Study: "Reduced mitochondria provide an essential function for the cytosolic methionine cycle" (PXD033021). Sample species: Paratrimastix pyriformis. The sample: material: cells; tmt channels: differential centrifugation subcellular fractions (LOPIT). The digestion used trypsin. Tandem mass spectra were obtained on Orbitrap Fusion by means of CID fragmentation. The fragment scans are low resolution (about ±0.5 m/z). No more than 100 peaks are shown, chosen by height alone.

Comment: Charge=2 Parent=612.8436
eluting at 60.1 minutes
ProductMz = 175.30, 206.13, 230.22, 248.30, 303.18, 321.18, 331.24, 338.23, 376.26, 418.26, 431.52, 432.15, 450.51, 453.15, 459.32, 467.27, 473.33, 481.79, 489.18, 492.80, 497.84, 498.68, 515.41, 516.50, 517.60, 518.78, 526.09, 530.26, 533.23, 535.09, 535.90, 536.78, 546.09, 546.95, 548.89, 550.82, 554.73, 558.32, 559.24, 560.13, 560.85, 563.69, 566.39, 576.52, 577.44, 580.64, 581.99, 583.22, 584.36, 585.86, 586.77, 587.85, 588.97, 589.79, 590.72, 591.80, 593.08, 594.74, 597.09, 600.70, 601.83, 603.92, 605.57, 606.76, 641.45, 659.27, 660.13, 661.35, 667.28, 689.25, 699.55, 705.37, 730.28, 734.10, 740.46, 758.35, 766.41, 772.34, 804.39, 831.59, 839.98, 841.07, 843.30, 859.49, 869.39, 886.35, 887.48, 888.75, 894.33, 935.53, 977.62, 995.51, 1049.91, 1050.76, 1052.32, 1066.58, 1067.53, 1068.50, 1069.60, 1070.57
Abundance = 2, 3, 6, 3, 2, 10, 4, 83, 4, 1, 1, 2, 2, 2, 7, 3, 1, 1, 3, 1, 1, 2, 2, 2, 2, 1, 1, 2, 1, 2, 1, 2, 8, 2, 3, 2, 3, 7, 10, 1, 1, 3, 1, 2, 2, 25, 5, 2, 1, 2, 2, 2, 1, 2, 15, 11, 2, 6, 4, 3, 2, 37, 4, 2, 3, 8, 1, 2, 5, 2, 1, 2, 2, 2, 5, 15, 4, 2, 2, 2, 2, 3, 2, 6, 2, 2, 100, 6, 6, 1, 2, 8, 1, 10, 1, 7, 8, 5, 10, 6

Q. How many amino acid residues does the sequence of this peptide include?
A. Residue count: 8.

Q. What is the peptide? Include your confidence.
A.
* (+229.16)-TQVTVEYR (prob. 99%)

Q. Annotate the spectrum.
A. y2 = 338.23 | y3 = 467.27 | y5 = 667.28 | y6 = 766.41 | y7 = 894.33 | b1 = 331.24 | b2 = 459.32 | b3 = 558.32 | b4 = 659.27 | b5 = 758.35 | b6 = 887.48 | b7 = 1050.76 | y2-17 = 321.18 | b4-18 = 641.45 | b5-18 = 740.46 | b6-18 = 869.39 | a3 = 530.26 | a6 = 859.49 | precursor-18^2 = 603.92 | b4 iso1 = 660.13

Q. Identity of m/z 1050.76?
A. m/z 1050.76 is b7: the first 7 residues (TQVTVEY), charge 1+.

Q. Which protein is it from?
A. S-adenosylmethionine synthase (PAPYR_3833, A0ABQ8UNS9), residues 173 to 180.

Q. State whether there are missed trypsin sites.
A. No missed sites.

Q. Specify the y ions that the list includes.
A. y2, y3, y5, y6 and y7.